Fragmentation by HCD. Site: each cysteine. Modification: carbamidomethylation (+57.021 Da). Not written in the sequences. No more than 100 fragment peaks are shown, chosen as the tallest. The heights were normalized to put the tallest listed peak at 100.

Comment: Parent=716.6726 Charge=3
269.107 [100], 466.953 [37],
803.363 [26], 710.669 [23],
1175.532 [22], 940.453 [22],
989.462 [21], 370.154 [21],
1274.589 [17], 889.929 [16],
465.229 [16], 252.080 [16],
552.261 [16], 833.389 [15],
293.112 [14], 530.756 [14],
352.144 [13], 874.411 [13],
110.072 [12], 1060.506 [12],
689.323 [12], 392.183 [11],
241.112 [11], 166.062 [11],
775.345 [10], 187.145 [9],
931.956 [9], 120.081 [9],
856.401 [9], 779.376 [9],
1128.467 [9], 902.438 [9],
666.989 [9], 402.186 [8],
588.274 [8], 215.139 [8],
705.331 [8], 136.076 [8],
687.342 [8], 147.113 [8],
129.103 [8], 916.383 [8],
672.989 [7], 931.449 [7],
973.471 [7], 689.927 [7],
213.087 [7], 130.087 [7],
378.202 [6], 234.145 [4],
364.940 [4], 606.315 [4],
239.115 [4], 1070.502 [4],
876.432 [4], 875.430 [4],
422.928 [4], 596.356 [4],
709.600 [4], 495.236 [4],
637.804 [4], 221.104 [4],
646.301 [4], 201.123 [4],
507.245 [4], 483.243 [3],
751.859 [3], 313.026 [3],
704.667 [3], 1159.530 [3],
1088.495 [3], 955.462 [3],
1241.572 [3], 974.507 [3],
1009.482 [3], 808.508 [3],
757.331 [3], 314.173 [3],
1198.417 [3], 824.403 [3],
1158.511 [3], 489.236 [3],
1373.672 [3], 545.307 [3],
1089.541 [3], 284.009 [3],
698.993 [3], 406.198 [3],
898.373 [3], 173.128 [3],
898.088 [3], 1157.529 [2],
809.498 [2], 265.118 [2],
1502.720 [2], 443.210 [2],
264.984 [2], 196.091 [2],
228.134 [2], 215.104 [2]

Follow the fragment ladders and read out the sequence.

Precursor: m/z 716.6726; charge: 3+; neutral mass: 2146.996 Da.

In the y series, reading runs from the C-terminus and begins at water plus a proton (19.018):
y1 147.113: +128.095 = K
y2 234.145: +87.032 = S
y4 378.202: +144.057 = a gap that could be G + S
y5 465.229: +87.027 = S
y6 552.261: +87.032 = S
y7 689.323: +137.062 = H
y8 803.363: +114.040 = N
y9 902.438: +99.075 = V
y10 989.462: +87.024 = S
y11 1060.506: +71.044 = A
y12 1175.532: +115.026 = D
y13 1274.589: +99.057 = V
y14 1373.672: +99.083 = V
y15 1502.720: +129.048 = E
Subtract the last y ion from the whole peptide (MH+): 645.28 = residues left unassigned

b fragments, read from the N-terminus, starting with one proton (1.007):
b2 269.107: +268.100 = a gap that could be H + M
b3 370.154: +101.047 = T
b4 483.243: +113.089 = L/I
b5 646.301: +163.058 = Y
b6 775.345: +129.044 = E
b7 874.411: +99.066 = V
b8 973.471: +99.060 = V
b9 1088.495: +115.024 = D
b10 1159.530: +71.035 = A

So far the sequence reads [268.100]TLYEVVDASVNHSS[144.057]SK, with masses in place of the unread parts. Leu and Ile weigh the same, so both are written L.

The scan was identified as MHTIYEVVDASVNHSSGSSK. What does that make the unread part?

Gap 268.100 -> MH (268.099)
Gap 144.057 -> GS (144.053)
Whole peptide: calculated 2146.995 Da, measured 2146.996.

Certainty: confident
Peak assignments: 269.107 b2, 803.363 y8, 710.669 parent-H2O+++, 1175.532 y12, 940.453 y18++, 989.462 y10, 370.154 b3, 1274.589 y13, 889.929 y17++, 465.229 y5, 552.261 y6, 833.389 y16++, 293.112 int. YE, 530.756 y11++, 352.144 b3-H2O, 874.411 b7, 110.072 H immonium, 1060.506 y11, 689.323 y7, 392.183 int. YEV, 241.112 a2, 775.345 b6, 187.145 int. TI-CO, 931.956 y18-NH3++, 856.401 b7-H2O, 902.438 y9, 402.186 y8++, 588.274 y12++, 215.139 int. TI, 136.076 Y immonium, 687.342 y14++, 147.113 y1, 129.103 y1-H2O, 672.989 y19+++, 931.449 y18-H2O++, 973.471 b8, 130.087 y1-NH3, 378.202 y4, 234.145 y2, 239.115 int. HT, 1070.502 b9-H2O, 495.236 y10++, 637.804 y13++, 221.104 int. HT-H2O, 646.301 b5, 507.245 int. TIYE, 483.243 b4, 751.859 y15++, 1159.530 b10, 1088.495 b9, 955.462 b8-H2O, 757.331 b6-H2O, 314.173 int. VVD, 1158.511 y12-NH3, 1373.672 y14, 406.198 int. IYE, 1157.529 y12-H2O, 265.118 int. YE-CO, 1502.720 y15, 443.210 y9-NH3++, 215.104 int. VD